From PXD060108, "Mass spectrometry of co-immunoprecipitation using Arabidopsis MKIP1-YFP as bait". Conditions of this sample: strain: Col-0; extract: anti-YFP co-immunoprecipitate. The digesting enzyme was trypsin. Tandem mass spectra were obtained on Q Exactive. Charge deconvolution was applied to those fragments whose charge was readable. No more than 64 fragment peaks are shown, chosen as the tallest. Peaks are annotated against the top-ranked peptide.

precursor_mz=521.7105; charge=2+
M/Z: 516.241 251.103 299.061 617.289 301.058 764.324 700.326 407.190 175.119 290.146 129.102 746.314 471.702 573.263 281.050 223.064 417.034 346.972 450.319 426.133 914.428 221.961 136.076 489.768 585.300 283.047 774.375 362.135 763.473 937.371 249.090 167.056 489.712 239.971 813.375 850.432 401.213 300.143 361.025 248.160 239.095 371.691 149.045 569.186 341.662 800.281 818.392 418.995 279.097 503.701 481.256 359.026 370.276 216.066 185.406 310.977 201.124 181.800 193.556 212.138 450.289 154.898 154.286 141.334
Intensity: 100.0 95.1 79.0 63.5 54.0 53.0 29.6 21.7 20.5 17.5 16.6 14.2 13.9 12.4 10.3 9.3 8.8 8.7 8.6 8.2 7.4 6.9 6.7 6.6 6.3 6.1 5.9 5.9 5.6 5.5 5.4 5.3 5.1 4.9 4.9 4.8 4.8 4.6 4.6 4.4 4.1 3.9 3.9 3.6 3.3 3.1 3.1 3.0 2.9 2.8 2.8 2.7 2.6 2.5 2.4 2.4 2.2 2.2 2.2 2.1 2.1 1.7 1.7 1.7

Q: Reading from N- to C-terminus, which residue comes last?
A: Arginine (R)

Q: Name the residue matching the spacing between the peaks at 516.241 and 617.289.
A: A gap of 101.048 fits threonine (T), residue mass 101.048.

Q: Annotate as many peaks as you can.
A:
y1	175.119
y2	290.146
y4	516.241
y5	617.289
y6	764.324
b2	279.097
b3	426.133
y5-18^2	300.143
y6-64	700.326
y6-18	746.314
b3-64	362.135
a2	251.103
precursor-64^2	489.712
internal M[Oxidation]T	249.090
imm(Y)	136.076

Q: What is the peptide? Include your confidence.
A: DYM[Oxidation]TPEDR (near certain, 99%)

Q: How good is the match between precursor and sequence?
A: A theoretical m/z of 521.7109 puts the error at -0.8 ppm.

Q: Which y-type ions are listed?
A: y1, y2, y4, y5 and y6.